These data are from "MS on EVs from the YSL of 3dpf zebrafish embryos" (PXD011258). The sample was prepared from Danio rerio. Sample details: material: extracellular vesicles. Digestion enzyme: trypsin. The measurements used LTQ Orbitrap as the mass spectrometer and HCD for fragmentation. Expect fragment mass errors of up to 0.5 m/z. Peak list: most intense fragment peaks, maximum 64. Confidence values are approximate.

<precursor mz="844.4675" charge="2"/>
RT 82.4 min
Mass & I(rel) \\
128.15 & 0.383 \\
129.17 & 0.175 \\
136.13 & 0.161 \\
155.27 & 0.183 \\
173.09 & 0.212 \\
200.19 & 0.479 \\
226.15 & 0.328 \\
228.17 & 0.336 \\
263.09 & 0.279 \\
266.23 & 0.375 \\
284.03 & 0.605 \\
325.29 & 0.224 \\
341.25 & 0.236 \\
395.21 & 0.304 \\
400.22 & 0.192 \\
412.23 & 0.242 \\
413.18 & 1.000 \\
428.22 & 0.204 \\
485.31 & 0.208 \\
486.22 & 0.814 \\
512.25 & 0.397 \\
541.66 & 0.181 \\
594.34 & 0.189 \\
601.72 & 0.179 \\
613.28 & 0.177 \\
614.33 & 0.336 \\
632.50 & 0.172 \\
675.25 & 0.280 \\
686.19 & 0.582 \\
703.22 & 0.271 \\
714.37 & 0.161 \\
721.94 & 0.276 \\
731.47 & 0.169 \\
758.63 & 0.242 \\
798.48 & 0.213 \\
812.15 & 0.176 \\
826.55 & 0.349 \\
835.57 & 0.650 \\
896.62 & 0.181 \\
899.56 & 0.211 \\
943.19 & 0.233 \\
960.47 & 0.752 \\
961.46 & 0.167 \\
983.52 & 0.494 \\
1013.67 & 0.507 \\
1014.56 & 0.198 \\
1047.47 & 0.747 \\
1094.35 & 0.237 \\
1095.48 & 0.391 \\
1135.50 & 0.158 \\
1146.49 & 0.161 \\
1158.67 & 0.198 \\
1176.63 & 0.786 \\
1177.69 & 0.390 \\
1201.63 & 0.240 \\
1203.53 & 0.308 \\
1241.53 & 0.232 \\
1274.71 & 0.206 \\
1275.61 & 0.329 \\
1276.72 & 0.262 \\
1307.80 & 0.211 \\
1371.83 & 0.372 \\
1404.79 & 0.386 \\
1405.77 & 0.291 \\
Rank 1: [Acetyl]-LQEVYNTAIKPLEK
Probability correct: 0.85
PTMs: acetylation on the N-terminus
Formula: C77H126N18O24
Calculated monoisotopic mass: 1686.9192 Da
Error: +0.7 ppm
Bonds covered: 9 of 13
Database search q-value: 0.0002
Protein match: Uncharacterized protein wu:fc22b06 (wu:fc22b06, A0AC58IHX6)
Taxon: Danio rerio
Order not shown by the fragments: L1-Q2, P11-K14
What each peak is:
a1 128.15
imm Y 136.13
b2 284.03
b3-H2O 395.21
y7 2+ 400.22
b3 413.18
y4 486.22
b4 512.25
y5 614.33
b5 675.25
y7 798.48
prec-H2O 2+ 835.57
y8 899.56
b8 961.46
y9 1013.67
y9 isotope 1014.56
y10-H2O 1158.67
y10 1176.63
y10 isotope 1177.69
y11 1275.61
y11 isotope 1276.72
y12 1404.79
y12 isotope 1405.77